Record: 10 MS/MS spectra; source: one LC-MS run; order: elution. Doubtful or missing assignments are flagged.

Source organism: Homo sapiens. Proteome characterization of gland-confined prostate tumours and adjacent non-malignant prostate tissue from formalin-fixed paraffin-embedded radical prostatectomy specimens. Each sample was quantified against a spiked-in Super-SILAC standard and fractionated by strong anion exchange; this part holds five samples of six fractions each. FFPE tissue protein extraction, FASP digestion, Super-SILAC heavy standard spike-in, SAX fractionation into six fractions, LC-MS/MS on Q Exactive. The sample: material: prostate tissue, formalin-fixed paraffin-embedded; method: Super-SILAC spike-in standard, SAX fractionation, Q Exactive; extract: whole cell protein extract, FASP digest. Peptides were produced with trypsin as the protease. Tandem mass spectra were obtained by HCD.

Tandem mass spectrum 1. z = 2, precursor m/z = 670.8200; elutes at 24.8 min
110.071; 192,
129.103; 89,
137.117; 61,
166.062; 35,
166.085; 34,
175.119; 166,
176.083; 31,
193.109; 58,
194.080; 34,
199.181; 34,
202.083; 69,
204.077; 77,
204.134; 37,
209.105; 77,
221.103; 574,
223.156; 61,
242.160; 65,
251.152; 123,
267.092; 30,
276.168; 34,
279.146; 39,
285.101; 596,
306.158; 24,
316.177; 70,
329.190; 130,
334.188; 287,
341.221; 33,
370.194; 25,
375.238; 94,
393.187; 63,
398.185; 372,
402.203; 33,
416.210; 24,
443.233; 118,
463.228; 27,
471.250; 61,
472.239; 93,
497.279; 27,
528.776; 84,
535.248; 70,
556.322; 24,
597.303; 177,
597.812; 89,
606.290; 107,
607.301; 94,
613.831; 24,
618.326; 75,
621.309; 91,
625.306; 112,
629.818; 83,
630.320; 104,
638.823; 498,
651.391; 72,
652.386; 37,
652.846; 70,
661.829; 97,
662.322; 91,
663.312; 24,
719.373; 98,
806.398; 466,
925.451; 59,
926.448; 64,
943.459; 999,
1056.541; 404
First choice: M(ox)HIHSTNEVTR
Posterior probability: 99%
Next best: none in contention
Observed mass: 1339.625 Da
Marked peaks: 175.119 -> y1; 276.168 -> y2; 375.238 -> y3; 618.326 -> y5; 719.373 -> y6; 806.398 -> y7; 943.459 -> y8; 472.239 -> y8(2+); 1056.541 -> y9; 528.776 -> y9(2+); 597.303 -> y10(2+); 285.101 -> b2; 398.185 -> b3; 535.248 -> b4; 925.451 -> y8-H2O; 926.448 -> y8-NH3; 463.228 -> y8-H2O(2+); 221.103 -> b2-CH4SO; 267.092 -> b2-H2O; 334.188 -> b3-CH4SO; 471.250 -> b4-CH4SO; 370.194 -> a3; 638.823 -> parent-CH4SO(2+); 661.829 -> parent-H2O(2+); 662.322 -> parent-NH3(2+); 223.156 -> internal HI-CO; 251.152 -> internal HI; 110.071 -> immonium H

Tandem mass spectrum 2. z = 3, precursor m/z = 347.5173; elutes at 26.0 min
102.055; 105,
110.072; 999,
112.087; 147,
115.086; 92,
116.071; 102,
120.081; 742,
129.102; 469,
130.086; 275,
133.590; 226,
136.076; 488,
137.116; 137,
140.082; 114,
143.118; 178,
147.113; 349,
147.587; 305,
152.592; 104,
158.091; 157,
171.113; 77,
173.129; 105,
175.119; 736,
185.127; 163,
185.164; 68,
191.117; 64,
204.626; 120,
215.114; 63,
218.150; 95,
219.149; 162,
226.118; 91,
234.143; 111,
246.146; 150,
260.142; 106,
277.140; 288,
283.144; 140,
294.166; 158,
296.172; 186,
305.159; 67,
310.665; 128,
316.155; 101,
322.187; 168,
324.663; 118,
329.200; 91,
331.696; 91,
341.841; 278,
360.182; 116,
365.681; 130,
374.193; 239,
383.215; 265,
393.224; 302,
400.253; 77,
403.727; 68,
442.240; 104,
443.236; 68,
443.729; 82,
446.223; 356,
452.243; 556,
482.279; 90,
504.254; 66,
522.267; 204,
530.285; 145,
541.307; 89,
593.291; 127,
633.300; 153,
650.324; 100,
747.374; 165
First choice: HRPQEAFR
Posterior probability: 99%
Next best: none in contention
Observed mass: 1039.530 Da
Marked peaks: 175.119 -> y1; 322.187 -> y2; 393.224 -> y3; 522.267 -> y4; 650.324 -> y5; 747.374 -> y6; 374.193 -> y6(2+); 452.243 -> y7(2+); 294.166 -> b2; 147.587 -> b2(2+); 260.142 -> b4(2+); 324.663 -> b5(2+); 360.182 -> b6(2+); 158.091 -> y1-NH3; 305.159 -> y2-NH3; 504.254 -> y4-H2O; 633.300 -> y5-NH3; 365.681 -> y6-NH3(2+); 443.236 -> y7-H2O(2+); 443.729 -> y7-NH3(2+); 277.140 -> b2-NH3; 316.155 -> b5-NH3(2+); 341.841 -> parent-NH3(3+); 226.118 -> internal PQ; 102.055 -> immonium E; 110.072 -> immonium H; 112.087 -> immonium R-NH3; 120.081 -> immonium F

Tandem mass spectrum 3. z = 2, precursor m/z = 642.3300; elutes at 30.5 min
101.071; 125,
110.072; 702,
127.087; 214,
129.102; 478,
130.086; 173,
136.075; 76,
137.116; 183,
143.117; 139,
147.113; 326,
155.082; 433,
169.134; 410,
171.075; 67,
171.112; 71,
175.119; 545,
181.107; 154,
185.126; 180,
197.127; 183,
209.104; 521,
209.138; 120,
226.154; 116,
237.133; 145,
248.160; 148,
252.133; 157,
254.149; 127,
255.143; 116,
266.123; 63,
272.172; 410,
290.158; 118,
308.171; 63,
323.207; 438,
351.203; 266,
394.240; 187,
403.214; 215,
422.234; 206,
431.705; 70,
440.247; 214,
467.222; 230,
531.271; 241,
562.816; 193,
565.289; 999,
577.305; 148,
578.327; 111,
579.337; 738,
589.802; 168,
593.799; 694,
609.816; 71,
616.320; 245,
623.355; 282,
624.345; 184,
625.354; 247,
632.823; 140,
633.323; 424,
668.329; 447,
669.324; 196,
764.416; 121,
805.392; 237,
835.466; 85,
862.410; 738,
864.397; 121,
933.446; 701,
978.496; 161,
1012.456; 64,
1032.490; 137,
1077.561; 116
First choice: PGPVAGHHQMPR
Posterior probability: 90%
Next best: none in contention
Observed mass: 1282.645 Da
Marked peaks: 175.119 -> y1; 272.172 -> y2; 403.214 -> y3; 531.271 -> y4; 668.329 -> y5; 805.392 -> y6; 862.410 -> y7; 431.705 -> y7(2+); 933.446 -> y8; 467.222 -> y8(2+); 565.289 -> y10(2+); 593.799 -> y11(2+); 155.082 -> b2; 252.133 -> b3; 351.203 -> b4; 422.234 -> b5; 616.320 -> b7; 255.143 -> y2-NH3; 127.087 -> a2; 323.207 -> a4; 633.323 -> parent-H2O(2+); 143.117 -> internal VA-CO; 169.134 -> internal PV-CO; 171.112 -> internal VA; 197.127 -> internal PV; 254.149 -> internal GPV; 266.123 -> internal HQ; 101.071 -> immonium Q; 110.072 -> immonium H

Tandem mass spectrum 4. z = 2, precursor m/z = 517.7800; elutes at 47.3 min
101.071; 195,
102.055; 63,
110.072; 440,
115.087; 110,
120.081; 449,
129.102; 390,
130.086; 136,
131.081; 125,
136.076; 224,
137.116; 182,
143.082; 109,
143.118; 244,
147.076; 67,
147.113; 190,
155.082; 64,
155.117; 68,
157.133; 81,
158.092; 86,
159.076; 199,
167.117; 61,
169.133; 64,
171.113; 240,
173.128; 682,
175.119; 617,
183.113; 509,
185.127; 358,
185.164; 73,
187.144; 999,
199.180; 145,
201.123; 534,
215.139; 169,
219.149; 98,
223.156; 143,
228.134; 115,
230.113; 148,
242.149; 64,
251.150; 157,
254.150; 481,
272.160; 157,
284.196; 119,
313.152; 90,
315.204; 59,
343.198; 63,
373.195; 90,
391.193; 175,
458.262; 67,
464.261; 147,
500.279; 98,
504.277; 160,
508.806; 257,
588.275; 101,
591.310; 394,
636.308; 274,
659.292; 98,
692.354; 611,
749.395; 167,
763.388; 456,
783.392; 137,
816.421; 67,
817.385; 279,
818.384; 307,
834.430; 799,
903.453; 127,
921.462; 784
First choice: ISAATSLSER
Posterior probability: 99%
Next best: none in contention
Observed mass: 1033.545 Da
Marked peaks: 175.119 -> y1; 391.193 -> y3; 504.277 -> y4; 591.310 -> y5; 692.354 -> y6; 763.388 -> y7; 834.430 -> y8; 921.462 -> y9; 201.123 -> b2; 272.160 -> b3; 343.198 -> b4; 158.092 -> y1-NH3; 373.195 -> y7-H2O(2+); 816.421 -> y8-H2O; 903.453 -> y9-H2O; 183.113 -> b2-H2O; 254.150 -> b3-H2O; 173.128 -> a2; 315.204 -> a4; 115.087 -> internal AA-CO; 131.081 -> internal SA-CO; 143.082 -> internal AA; 159.076 -> internal SA; 230.113 -> internal SAA; 102.055 -> immonium E

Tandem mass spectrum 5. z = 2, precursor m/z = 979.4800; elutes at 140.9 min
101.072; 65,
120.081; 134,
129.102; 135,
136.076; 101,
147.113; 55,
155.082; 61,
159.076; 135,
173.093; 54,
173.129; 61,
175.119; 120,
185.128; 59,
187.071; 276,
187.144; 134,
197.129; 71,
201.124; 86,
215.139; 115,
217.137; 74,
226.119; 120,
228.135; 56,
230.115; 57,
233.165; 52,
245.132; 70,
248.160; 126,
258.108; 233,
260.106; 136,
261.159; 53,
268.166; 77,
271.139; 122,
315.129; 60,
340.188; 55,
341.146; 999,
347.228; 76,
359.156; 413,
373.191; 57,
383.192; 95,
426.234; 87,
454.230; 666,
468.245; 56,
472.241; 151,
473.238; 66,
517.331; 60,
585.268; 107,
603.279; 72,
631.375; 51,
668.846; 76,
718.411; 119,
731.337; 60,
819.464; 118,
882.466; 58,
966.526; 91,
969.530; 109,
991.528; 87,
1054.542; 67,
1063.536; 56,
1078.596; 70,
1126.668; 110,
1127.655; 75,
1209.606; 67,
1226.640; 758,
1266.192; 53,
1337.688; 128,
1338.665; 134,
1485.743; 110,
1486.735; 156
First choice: DAATIMQPYFTSNGLVTK via the M+1 peak
Posterior probability: 55%
Next best: DAATIMQ(deam)PYFTSNGLVTK - 30%
The extra dalton could be deamidation or an isotope peak.
Observed mass: 1956.945 Da (M+1 peak)
Marked peaks, assuming the first: 147.113 -> y1; 248.160 -> y2; 347.228 -> y3; 517.331 -> y5; 631.375 -> y6; 718.411 -> y7; 819.464 -> y8; 966.526 -> y9; 1226.640 -> y11; 1485.743 -> y13; 187.071 -> b2; 258.108 -> b3; 359.156 -> b4; 472.241 -> b5; 603.279 -> b6; 731.337 -> b7; 129.102 -> y1-H2O; 1209.606 -> y11-NH3; 668.846 -> y12-H2O(2+); 341.146 -> b4-H2O; 454.230 -> b5-H2O; 585.268 -> b6-H2O; 159.076 -> a2; 230.115 -> a3; 155.082 -> internal AT-H2O; 173.093 -> internal AT; 173.129 -> internal VT-CO; 187.144 -> internal TI-CO; 197.129 -> internal TI-H2O; 201.124 -> internal VT; 215.139 -> internal TI; 217.137 -> internal IM-CO; 226.119 -> internal QP; 245.132 -> internal IM; 260.106 -> internal MQ; 373.191 -> internal IMQ; 101.072 -> immonium Q; 120.081 -> immonium F; 136.076 -> immonium Y; 1486.735 -> y13 13C

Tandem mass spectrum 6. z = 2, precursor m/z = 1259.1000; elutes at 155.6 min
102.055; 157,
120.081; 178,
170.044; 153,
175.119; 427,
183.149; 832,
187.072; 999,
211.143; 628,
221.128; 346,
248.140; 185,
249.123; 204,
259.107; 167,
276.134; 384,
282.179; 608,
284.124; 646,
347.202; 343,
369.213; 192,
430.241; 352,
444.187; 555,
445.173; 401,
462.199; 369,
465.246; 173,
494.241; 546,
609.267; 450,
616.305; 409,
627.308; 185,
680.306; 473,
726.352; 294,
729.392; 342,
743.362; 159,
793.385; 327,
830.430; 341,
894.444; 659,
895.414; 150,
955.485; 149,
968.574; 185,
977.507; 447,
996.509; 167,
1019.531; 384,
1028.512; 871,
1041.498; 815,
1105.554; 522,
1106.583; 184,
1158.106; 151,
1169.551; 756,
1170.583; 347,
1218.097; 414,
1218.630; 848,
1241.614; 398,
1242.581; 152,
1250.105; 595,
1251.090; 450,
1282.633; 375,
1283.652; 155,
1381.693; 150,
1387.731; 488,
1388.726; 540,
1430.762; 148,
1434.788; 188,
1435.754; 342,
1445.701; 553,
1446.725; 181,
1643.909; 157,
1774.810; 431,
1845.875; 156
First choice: QFGEPLASNQYLQFTLADM(ox)ATR
Posterior probability: 99%
Next best: none in contention
Observed mass: 2516.185 Da
Marked peaks: 175.119 -> y1; 347.202 -> y3; 494.241 -> y4; 609.267 -> y5; 680.306 -> y6; 793.385 -> y7; 894.444 -> y8; 1041.498 -> y9; 1169.551 -> y10; 1282.633 -> y11; 1445.701 -> y12; 1774.810 -> y15; 1845.875 -> y16; 1028.512 -> y18(2+); 276.134 -> b2; 462.199 -> b4; 743.362 -> b7; 430.241 -> y4-CH4SO; 616.305 -> y6-CH4SO; 729.392 -> y7-CH4SO; 830.430 -> y8-CH4SO; 977.507 -> y9-CH4SO; 1105.554 -> y10-CH4SO; 996.509 -> y18-CH4SO(2+); 259.107 -> b2-NH3; 444.187 -> b4-H2O; 445.173 -> b4-NH3; 726.352 -> b7-NH3; 248.140 -> a2; 1250.105 -> parent-H2O(2+); 183.149 -> internal PL-CO; 187.072 -> internal GE; 211.143 -> internal PL; 221.128 -> internal FT-CO; 249.123 -> internal FT; 282.179 -> internal PLA; 284.124 -> internal GEP; 369.213 -> internal PLAS; 102.055 -> immonium E; 120.081 -> immonium F

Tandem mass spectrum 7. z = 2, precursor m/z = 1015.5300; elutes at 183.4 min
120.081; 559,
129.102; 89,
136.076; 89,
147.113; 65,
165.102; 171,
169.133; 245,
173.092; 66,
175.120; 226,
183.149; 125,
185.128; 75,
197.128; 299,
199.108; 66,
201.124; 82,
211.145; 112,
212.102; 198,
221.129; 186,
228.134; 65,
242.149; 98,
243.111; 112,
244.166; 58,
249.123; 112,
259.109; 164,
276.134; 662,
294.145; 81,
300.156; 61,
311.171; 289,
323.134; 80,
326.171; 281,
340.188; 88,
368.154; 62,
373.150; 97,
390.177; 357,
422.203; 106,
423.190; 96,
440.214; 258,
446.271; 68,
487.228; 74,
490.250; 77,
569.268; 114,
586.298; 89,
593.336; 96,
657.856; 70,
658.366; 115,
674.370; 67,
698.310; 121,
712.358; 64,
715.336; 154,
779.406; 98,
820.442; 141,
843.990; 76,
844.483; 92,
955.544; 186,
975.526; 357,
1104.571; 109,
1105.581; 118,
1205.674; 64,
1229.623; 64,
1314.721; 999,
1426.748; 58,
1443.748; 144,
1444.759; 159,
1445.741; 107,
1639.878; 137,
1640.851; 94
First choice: FQNPVEPIEPVWFSLAR via the M+1 peak
Posterior probability: 90%
Next best: none in contention
Observed mass: 2029.045 Da (M+1 peak)
Marked peaks: 175.120 -> y1; 446.271 -> y4; 593.336 -> y5; 779.406 -> y6; 975.526 -> y8; 1104.571 -> y9; 1314.721 -> y11; 657.856 -> y11(2+); 1443.748 -> y12; 1639.878 -> y14; 820.442 -> y14(2+); 276.134 -> b2; 390.177 -> b3; 487.228 -> b4; 586.298 -> b5; 715.336 -> b6; 1426.748 -> y12-NH3; 259.109 -> b2-NH3; 373.150 -> b3-NH3; 569.268 -> b5-NH3; 698.310 -> b6-NH3; 169.133 -> internal PV-CO; 183.149 -> internal PI-CO; 185.128 -> internal LA; 197.128 -> internal PV; 201.124 -> internal SL; 211.145 -> internal PI; 212.102 -> internal NP; 311.171 -> internal NPV; 326.171 -> internal PVE; 340.188 -> internal EPI; 440.214 -> internal NPVE; 120.081 -> immonium F; 1105.581 -> y9 13C; 1444.759 -> y12 13C

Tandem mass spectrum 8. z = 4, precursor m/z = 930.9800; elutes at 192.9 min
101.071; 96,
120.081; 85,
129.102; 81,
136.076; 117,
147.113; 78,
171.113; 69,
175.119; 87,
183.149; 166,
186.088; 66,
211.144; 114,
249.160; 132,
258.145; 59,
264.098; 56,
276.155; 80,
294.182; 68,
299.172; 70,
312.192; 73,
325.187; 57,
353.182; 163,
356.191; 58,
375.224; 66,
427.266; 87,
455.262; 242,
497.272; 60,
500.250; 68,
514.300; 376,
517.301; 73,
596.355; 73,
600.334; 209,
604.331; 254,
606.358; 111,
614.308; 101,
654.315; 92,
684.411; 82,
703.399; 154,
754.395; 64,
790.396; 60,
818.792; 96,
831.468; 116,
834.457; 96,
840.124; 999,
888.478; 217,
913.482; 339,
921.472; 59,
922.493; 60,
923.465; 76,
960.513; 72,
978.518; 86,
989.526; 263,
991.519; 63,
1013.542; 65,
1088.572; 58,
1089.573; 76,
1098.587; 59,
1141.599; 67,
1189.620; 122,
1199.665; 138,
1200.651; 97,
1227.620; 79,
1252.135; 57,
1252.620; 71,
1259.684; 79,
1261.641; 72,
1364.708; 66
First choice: GLQGVGPGSNDETLLSAVASALHTSSAPITGQVSAAVEK via the M+1 peak
Posterior probability: 55%
Next best: GLQGVGPGSN(deam)DETLLSAVASALHTSSAPITGQVSAAVEK - 35%
The extra dalton could be deamidation or an isotope peak.
Observed mass: 3719.891 Da (M+1 peak)
Marked peaks, assuming the first: 147.113 -> y1; 276.155 -> y2; 375.224 -> y3; 517.301 -> y5; 604.331 -> y6; 703.399 -> y7; 888.478 -> y9; 989.526 -> y10; 1199.665 -> y12; 600.334 -> y12(2+); 1141.599 -> y24(2+); 913.482 -> y28(3+); 171.113 -> b2; 299.172 -> b3; 356.191 -> b4; 455.262 -> b5; 129.102 -> y1-H2O; 258.145 -> y2-H2O; 1089.573 -> y23-NH3(2+); 1189.620 -> y25-NH3(2+); 1252.135 -> b27-H2O(2+); 1252.620 -> b27-NH3(2+); 427.266 -> a5; 294.182 -> internal PIT-H2O; 312.192 -> internal PIT; 497.272 -> internal PITGQ; 101.071 -> immonium Q

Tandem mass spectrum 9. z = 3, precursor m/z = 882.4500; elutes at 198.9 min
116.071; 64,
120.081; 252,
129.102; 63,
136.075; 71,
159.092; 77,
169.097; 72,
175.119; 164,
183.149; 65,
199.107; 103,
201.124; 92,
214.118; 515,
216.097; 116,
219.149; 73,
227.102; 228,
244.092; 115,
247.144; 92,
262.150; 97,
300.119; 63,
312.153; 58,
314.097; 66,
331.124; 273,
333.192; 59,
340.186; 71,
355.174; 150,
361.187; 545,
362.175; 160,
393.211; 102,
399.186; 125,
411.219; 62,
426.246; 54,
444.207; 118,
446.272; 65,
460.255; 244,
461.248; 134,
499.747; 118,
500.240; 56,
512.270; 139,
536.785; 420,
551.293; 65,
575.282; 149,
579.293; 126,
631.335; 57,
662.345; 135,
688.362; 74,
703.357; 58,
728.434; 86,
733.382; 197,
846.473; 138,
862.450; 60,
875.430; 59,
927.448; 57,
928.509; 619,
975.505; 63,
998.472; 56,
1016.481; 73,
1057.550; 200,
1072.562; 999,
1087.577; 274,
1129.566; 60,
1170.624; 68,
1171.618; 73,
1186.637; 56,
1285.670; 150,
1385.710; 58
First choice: SPDVISSASTALSQDIPEIASEALSR via the M+1 peak
Posterior probability: 90%
Next best: none in contention
Observed mass: 2644.328 Da (M+1 peak)
Marked peaks: 175.119 -> y1; 262.150 -> y2; 446.272 -> y4; 662.345 -> y6; 733.382 -> y7; 846.473 -> y8; 975.505 -> y9; 1072.562 -> y10; 536.785 -> y10(2+); 300.119 -> b3; 399.186 -> b4; 512.270 -> b5; 1016.481 -> b11; 1129.566 -> b12; 927.448 -> b10-H2O; 998.472 -> b11-H2O; 312.153 -> internal PDV; 331.124 -> internal SQD; 340.186 -> internal IPE; 444.207 -> internal LSQD

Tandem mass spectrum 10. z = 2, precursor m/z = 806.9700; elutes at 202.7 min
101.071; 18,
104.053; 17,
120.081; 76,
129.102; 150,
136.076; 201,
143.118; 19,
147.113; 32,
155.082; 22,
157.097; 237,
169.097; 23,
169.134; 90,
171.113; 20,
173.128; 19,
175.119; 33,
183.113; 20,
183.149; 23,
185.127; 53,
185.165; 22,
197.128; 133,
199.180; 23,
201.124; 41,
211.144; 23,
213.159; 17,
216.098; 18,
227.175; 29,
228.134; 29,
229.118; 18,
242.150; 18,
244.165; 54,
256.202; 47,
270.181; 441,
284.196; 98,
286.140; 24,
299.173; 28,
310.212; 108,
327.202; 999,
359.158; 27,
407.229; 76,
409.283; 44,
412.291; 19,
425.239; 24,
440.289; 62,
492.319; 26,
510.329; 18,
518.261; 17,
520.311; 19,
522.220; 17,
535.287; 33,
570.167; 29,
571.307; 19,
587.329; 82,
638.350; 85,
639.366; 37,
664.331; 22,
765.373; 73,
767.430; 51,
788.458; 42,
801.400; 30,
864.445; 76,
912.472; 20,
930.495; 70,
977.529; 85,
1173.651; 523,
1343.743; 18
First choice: (carb)-ILGIPVIVTEQYPK
Posterior probability: 99%
Next best: none in contention
Observed mass: 1611.925 Da
Marked peaks: 147.113 -> y1; 244.165 -> y2; 407.229 -> y3; 535.287 -> y4; 664.331 -> y5; 765.373 -> y6; 864.445 -> y7; 977.529 -> y8; 1173.651 -> y10; 587.329 -> y10(2+); 157.097 -> b1; 270.181 -> b2; 327.202 -> b3; 440.289 -> b4; 518.261 -> y4-NH3; 129.102 -> a1; 412.291 -> a4; 143.118 -> internal LG-CO; 169.134 -> internal PV-CO; 171.113 -> internal LG; 173.128 -> internal VT-CO; 183.113 -> internal VT-H2O; 183.149 -> internal IP-CO; 185.165 -> internal VI-CO; 197.128 -> internal PV; 201.124 -> internal VT; 211.144 -> internal IP; 213.159 -> internal VI; 284.196 -> internal LGI; 310.212 -> internal IPV; 359.158 -> internal TEQ; 409.283 -> internal PVIV; 510.329 -> internal PVIVT; 522.220 -> internal TEQY; 639.366 -> internal PVIVTE; 101.071 -> immonium Q; 136.076 -> immonium Y